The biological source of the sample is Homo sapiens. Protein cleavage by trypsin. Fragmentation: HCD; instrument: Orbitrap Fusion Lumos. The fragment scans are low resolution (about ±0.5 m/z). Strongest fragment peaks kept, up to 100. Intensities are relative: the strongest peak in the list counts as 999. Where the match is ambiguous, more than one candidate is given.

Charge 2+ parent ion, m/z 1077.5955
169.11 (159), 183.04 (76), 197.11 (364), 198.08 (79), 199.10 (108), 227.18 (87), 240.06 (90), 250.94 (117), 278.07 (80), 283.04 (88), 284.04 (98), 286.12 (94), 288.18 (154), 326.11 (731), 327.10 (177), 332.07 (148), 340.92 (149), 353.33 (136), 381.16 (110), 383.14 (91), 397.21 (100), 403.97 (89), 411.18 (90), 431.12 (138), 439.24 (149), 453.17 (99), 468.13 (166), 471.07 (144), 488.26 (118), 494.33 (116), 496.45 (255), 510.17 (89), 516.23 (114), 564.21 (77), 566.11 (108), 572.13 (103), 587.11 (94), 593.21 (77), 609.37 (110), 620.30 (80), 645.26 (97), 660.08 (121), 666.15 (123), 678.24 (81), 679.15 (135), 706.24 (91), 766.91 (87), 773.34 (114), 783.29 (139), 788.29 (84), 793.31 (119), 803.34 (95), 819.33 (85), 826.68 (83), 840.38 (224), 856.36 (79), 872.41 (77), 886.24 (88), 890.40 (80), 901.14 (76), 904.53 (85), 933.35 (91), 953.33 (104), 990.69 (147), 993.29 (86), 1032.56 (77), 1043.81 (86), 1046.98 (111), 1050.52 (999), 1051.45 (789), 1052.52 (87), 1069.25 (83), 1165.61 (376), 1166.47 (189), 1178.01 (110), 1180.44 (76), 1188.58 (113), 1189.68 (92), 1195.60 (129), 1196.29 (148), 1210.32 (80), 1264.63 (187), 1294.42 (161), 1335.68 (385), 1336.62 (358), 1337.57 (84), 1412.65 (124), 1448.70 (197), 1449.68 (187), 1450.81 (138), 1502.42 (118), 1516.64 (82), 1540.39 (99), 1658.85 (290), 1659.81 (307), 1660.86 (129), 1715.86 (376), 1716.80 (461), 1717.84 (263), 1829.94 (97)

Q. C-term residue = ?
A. Arginine, i.e. R.

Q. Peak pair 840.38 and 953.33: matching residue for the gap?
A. The spacing of 112.95 matches leucine or isoleucine (L/I), whose residue mass is 113.08.

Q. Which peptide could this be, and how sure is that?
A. PVEIGPILAVDPLGPPTSPER (confidence 0.99)

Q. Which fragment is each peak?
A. 169.11 -> a2, 197.11 -> b2, 286.12 -> y2-H2O, 326.11 -> b3, 383.14 -> y3-H2O, 411.18 -> a4, 439.24 -> b4, 488.26 -> y4, 593.21 -> b6, 706.24 -> b7, 783.29 -> y7, 819.33 -> b8, 840.38 -> y8, 872.41 -> b9-H2O, 890.40 -> b9, 953.33 -> y9, 1032.56 -> y10-H2O, 1050.52 -> y10, 1051.45 -> y10 isotope, 1165.61 -> y11, 1166.47 -> y11 isotope, 1264.63 -> y12, 1335.68 -> y13, 1336.62 -> y13 isotope, 1448.70 -> y14, 1449.68 -> y14 isotope, 1658.85 -> y16, 1659.81 -> y16 isotope, 1715.86 -> y17, 1716.80 -> y17 isotope